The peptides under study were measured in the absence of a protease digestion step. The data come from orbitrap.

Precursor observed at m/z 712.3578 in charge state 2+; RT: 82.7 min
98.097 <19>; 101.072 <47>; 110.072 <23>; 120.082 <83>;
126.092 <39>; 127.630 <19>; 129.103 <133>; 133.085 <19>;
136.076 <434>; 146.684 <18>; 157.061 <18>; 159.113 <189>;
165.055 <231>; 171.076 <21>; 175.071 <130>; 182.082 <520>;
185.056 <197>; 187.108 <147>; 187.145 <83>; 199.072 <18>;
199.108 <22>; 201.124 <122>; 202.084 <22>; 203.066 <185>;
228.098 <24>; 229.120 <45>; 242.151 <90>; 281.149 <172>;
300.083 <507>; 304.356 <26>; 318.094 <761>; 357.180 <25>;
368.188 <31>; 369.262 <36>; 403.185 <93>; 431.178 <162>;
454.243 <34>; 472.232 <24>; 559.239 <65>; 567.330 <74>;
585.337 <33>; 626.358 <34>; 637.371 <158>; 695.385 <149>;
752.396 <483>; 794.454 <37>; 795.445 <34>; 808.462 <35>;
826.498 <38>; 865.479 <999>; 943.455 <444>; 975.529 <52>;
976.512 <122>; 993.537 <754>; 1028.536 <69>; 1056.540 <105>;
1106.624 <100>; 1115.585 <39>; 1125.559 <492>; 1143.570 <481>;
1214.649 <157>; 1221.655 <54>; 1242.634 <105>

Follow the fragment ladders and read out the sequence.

Precursor m/z 712.3578, charge 2+, neutral mass 1422.701 Da.

The y series goes from the C-terminus, and its starting value is water plus a proton (19.018):
y1 182.082: +163.064 = Y
y2 281.149: +99.067 = V
y3 368.188: +87.039 = S
y5 637.371: +269.183 = a gap (could be L/I + R, in either order)
y6 752.396: +115.025 = D
y7 865.479: +113.083 = L/I
y8 993.537: +128.058 = Q
y9 1106.624: +113.087 = L/I
y10 1221.655: +115.031 = D
Beyond the last y ion, up to the whole peptide (MH+): 202.05 = a gap (could be D + S, in either order)

The b ions, taken from the N-terminus, build up from a proton (1.007):
b2 203.066: +202.059 = a gap (could be A + M, or C + V, or D + S, in either order)
b3 318.094: +115.028 = D
b4 431.178: +113.084 = L/I
b5 559.239: +128.061 = Q
b 943.455: +384.216 = a gap that this step does not resolve
b 1056.540: +113.085 = L/I
b 1143.570: +87.030 = S
b 1242.634: +99.064 = V
The gap from the last b ion to the whole peptide (MH+, less water) is 163.06, which corresponds to Y

From b 943.455, y 637.371 and the neutral mass: 156.11 = R

From these steps alone: <gap 202.059>DLQLDRLSVY. Mass does not tell L from I, so L stands for either.

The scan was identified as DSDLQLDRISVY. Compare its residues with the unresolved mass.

- DS: calculated 202.059, observed 202.059
The whole peptide comes to 1422.699 Da, against 1422.701 measured.

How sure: 0.99
Explained peaks: 865.479 is y7 | 318.094 is b3 | 993.537 is y8 | 182.082 is y1 | 300.083 is b3-H2O | 1125.559 is b10-H2O | 752.396 is y6 | 1143.570 is b10 | 943.455 is b8 | 136.076 is Y immonium | 185.056 is b2-H2O | 159.113 is int SV-CO | 203.066 is b2 | 281.149 is y2 | 431.178 is b4 | 637.371 is y5 | 1214.649 is a11 | 187.108 is int SV | 175.071 is a2 | 976.512 is y8-NH3 | 201.124 is int IS | 1242.634 is b11 | 1056.540 is b9 | 1106.624 is y9 | 403.185 is a4 | 242.151 is int LQ | 1028.536 is a9 | 559.239 is b5 | 1221.655 is y10 | 975.529 is y8-H2O | 101.072 is Q immonium | 229.120 is int DL | 368.188 is y3 | 357.180 is int DLQ | 472.232 is b8++